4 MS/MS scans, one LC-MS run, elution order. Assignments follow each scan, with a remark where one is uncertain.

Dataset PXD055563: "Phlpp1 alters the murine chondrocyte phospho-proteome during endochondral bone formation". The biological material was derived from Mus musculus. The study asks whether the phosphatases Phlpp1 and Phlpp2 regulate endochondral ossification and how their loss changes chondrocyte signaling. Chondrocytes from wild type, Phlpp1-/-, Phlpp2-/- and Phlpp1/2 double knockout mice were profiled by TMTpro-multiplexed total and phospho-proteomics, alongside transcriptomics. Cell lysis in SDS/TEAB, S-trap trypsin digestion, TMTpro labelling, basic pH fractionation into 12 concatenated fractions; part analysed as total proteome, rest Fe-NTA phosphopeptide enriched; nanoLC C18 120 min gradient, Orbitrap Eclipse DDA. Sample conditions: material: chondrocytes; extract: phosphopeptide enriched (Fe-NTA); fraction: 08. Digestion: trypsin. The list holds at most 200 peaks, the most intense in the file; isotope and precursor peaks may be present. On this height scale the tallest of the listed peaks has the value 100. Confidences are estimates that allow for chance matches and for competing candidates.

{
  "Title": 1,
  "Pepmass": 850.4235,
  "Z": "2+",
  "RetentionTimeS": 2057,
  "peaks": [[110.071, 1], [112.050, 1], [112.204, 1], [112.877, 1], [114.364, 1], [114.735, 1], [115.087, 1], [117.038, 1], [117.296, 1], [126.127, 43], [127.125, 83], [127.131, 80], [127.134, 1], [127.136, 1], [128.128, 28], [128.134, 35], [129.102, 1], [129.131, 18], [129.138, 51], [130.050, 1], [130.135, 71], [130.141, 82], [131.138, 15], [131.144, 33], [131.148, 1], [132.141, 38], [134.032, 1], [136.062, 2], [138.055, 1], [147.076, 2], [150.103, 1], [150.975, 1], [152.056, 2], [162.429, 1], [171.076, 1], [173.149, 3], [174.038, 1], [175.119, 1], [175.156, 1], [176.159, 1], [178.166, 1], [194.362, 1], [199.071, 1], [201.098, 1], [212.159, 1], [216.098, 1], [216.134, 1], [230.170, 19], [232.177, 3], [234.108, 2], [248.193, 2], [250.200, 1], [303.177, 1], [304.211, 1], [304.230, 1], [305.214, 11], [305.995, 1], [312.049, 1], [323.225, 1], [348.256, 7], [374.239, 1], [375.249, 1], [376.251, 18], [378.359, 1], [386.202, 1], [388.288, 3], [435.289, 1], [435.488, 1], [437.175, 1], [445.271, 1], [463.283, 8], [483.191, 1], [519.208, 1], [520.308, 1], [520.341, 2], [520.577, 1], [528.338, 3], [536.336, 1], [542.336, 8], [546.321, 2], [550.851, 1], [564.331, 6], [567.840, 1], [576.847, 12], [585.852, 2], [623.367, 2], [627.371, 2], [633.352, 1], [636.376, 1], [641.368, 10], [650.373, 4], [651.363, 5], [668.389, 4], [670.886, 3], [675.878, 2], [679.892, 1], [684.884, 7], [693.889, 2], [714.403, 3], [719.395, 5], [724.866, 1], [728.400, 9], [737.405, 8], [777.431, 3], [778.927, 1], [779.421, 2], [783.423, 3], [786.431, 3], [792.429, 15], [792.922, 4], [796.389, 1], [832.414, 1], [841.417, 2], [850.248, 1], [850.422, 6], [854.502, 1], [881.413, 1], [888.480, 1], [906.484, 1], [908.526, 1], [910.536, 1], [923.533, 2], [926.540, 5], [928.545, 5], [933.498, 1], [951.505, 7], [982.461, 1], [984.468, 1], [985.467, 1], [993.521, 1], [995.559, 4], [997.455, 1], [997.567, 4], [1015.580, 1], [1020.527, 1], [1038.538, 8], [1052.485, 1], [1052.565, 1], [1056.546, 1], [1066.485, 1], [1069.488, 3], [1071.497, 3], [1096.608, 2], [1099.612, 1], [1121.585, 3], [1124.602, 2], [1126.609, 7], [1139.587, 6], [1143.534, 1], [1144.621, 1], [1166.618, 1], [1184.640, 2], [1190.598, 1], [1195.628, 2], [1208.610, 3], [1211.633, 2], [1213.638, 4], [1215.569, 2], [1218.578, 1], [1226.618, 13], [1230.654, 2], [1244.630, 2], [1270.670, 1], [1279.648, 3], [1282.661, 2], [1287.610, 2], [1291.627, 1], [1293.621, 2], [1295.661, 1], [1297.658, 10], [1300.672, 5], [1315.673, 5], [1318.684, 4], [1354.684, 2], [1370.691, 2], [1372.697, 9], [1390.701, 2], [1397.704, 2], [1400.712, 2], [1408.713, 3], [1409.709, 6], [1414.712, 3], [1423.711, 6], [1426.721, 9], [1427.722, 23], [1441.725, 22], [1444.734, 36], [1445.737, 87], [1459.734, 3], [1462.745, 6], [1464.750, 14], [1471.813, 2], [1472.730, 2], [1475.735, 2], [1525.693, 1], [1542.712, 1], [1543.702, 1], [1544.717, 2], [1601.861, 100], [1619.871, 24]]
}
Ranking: unidentified

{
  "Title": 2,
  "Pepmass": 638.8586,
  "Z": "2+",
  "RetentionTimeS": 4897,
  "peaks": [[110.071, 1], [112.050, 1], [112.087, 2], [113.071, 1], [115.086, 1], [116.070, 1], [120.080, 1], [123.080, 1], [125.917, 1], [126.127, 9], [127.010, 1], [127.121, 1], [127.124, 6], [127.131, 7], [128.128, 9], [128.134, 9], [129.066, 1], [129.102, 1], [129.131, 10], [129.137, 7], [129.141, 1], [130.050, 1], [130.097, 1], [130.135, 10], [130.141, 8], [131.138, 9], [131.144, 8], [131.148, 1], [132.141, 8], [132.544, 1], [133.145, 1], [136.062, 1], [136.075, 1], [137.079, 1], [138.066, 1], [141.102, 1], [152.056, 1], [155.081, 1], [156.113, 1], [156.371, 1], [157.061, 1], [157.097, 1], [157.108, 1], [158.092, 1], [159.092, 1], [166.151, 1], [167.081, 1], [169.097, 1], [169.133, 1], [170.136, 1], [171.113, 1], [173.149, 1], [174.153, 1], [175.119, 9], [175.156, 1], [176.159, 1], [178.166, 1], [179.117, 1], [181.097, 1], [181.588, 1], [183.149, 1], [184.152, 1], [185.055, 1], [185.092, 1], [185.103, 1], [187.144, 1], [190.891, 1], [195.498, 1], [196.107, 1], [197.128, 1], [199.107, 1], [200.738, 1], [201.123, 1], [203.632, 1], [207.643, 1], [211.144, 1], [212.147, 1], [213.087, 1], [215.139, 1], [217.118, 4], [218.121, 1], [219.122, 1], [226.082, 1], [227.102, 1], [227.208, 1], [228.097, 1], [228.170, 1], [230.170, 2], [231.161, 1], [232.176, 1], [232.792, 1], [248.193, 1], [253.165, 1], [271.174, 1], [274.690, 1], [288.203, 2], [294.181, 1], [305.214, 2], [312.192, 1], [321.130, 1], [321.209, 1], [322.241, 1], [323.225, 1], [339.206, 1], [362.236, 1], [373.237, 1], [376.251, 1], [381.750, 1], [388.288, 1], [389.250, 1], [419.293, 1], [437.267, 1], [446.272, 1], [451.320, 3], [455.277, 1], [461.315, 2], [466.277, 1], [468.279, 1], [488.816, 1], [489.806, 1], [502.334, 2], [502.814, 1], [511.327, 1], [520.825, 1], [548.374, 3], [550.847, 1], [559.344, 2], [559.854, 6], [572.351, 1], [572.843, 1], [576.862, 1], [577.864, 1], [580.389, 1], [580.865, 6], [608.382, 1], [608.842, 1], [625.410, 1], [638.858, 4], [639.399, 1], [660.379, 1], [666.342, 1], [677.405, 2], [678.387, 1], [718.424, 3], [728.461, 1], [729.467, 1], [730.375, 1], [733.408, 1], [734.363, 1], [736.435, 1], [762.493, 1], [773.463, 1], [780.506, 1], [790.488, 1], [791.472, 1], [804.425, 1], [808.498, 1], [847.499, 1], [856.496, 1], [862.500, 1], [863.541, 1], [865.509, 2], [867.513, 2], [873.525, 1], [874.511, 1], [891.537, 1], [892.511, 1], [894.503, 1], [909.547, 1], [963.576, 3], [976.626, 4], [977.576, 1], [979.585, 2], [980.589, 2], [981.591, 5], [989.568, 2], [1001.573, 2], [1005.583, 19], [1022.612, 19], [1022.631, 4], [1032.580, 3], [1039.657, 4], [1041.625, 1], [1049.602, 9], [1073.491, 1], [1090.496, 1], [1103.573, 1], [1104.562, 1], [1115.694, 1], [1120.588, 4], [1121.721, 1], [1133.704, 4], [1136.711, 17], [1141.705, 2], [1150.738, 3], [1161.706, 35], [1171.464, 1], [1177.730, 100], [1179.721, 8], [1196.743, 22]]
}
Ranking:
  [TMTpro]-RFS[Phospho]LTLR | 0.90
Peak annotations:
immonium R-NH3: 112.09
immonium F: 120.08
reporter ion: 126.13
reporter ion: 127.12
reporter ion: 127.12
reporter ion: 127.13
reporter ion: 128.13
reporter ion: 128.13
reporter ion: 129.13
reporter ion: 129.14
reporter ion: 129.14
reporter ion: 130.14
reporter ion: 130.14
reporter ion: 131.14
reporter ion: 131.14
reporter ion: 131.15
reporter ion: 132.14
reporter ion: 133.15
y1-H2O: 157.11
y1-NH3: 158.09
y1: 175.12
y2-NH3: 271.17
y2: 288.20
tag ion: 305.21
y3: 389.25
b5-H3PO4^2: 446.27
b1: 461.32
y4: 502.33
b6-H3PO4^2: 502.81
a2: 580.39
b2: 608.38
parent^2: 638.86
b3-H3PO4: 677.41
y6-H3PO4: 718.42
b4-H3PO4: 790.49
b5-H3PO4: 891.54

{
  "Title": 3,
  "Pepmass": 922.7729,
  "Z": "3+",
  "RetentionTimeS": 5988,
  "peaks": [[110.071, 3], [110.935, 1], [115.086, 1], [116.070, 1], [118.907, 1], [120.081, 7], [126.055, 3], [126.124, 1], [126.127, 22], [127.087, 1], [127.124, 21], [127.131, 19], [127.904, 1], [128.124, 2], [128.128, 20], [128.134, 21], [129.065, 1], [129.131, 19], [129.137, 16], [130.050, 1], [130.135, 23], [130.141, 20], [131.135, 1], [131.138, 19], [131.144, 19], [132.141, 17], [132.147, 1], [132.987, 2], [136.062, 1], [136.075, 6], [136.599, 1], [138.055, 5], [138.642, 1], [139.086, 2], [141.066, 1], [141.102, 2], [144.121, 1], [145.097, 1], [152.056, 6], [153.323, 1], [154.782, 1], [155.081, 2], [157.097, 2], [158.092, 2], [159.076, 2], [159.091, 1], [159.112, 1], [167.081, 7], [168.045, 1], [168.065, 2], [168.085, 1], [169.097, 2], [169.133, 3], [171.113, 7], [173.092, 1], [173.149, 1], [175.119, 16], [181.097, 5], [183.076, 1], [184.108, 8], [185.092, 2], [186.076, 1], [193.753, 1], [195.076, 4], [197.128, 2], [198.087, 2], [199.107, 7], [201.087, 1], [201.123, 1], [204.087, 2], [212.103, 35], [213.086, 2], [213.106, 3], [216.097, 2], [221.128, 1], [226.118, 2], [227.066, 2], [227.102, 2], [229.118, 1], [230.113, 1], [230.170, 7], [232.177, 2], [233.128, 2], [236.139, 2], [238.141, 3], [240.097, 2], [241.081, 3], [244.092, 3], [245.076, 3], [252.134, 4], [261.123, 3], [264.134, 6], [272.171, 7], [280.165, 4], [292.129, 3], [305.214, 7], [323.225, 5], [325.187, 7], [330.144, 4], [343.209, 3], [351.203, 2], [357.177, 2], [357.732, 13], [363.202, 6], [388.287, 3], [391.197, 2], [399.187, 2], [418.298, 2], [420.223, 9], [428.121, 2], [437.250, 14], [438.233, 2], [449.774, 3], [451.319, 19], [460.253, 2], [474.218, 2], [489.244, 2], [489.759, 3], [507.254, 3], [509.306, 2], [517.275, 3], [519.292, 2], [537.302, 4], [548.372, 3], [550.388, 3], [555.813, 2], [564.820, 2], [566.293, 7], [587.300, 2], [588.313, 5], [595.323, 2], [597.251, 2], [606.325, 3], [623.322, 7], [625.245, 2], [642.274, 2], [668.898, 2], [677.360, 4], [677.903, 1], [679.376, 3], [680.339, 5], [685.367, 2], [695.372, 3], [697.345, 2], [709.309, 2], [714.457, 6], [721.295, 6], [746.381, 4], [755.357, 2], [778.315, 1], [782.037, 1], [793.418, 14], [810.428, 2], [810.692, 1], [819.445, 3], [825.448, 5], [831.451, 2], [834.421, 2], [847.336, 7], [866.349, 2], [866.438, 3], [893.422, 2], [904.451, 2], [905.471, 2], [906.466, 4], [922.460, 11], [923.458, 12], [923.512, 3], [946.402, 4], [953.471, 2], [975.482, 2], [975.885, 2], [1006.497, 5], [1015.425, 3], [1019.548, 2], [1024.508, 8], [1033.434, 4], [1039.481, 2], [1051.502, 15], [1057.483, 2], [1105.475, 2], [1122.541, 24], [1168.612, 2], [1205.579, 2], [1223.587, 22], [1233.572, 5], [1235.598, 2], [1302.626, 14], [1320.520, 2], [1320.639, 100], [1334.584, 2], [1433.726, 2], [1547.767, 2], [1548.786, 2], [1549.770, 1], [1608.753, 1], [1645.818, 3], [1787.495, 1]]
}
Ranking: no peptide assigned

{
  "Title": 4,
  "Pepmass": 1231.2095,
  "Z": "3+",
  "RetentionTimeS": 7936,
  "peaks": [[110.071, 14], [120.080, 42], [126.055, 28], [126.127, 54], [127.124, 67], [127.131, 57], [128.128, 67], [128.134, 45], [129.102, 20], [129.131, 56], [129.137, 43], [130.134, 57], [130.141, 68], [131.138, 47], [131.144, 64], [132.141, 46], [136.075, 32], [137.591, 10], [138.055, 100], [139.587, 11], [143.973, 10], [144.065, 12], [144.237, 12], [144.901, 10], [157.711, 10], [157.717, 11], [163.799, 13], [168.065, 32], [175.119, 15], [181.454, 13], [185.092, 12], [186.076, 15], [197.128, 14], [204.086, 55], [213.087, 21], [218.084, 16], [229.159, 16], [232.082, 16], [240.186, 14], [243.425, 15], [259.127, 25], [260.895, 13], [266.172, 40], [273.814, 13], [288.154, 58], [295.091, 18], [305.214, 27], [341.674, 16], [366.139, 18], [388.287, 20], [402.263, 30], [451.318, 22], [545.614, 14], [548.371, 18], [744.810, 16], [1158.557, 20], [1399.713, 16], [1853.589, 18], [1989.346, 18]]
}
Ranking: no reliable match